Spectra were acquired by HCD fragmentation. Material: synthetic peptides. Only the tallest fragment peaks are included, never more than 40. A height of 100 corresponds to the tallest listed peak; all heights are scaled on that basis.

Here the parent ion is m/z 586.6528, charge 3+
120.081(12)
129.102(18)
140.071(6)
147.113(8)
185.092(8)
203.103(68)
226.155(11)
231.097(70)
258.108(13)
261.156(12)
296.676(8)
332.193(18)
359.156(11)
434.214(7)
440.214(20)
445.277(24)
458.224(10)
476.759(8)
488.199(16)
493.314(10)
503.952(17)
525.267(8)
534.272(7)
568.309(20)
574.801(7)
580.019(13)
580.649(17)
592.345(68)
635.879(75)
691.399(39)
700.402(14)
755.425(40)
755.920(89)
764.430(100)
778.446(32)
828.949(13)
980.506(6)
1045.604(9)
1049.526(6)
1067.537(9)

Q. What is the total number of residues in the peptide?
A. It contains 16 residues.

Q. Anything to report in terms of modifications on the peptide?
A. Nope.

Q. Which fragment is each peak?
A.
* 147.113 = y1
* 261.156 = y2
* 332.193 = y3
* 445.277 = y4
* 592.345 = y5
* 296.676 = y5^2+
* 778.446 = y7
* 1045.604 = y10
* 635.879 = y12^2+
* 700.402 = y13^2+
* 764.430 = y14^2+
* 828.949 = y15^2+
* 231.097 = b2
* 359.156 = b3
* 488.199 = b4
* 434.214 = b8^2+
* 980.506 = b9
* 1067.537 = b10
* 534.272 = b10^2+
* 129.102 = y1-18
* 691.399 = y13-18^2+
* 755.425 = y14-18^2+
* 755.920 = y14-17^2+
* 1049.526 = b10-18
* 525.267 = b10-18^2+
* 574.801 = b11-18^2+
* 203.103 = a2
* 580.649 = prec-18^3+
* 226.155 = internal PK
* 258.108 = internal EQ
* 493.314 = internal PKGPL
* 120.081 = imm(F)

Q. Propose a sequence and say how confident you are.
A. TEQEPKGPLSVFLANK
Confidence in the match: 99%